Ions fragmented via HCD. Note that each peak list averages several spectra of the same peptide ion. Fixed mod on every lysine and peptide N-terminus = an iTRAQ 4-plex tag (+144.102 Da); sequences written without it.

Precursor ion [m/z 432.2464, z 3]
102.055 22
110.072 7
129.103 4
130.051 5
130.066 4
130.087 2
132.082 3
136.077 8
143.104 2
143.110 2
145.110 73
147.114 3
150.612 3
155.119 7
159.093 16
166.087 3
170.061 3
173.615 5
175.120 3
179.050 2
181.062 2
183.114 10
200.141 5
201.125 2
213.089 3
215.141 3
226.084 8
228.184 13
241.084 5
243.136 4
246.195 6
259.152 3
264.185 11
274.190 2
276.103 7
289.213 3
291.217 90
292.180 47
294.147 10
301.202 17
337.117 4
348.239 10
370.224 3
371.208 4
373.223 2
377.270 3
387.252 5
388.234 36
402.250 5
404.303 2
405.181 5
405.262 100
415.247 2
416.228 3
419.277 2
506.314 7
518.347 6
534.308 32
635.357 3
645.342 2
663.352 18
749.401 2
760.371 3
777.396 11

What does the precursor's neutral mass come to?
(m/z − 1.00728) × 3 = 1293.717 Da.

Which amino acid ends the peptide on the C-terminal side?
Lysine, symbol K.

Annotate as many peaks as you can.
291.22 y1 +K, 518.35 y3 +IN, 292.18 b1 +F, 405.26 b2 +L, 534.31 b3 +E, 663.35 b4 +E, 777.40 b5 +N, 274.19 y1-NH3, 388.23 y2-NH3, 387.25 b2-H2O, 645.34 b4-H2O, 760.37 b5-NH3, 264.19 a1, 377.27 a2, 506.31 a3, 635.36 a4, 749.40 a5, 215.14 internal-LE-CO, 243.14 internal-LE, 102.06 E immonium, 145.11 whole tag

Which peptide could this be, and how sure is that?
{"FLEENINK": "confident"}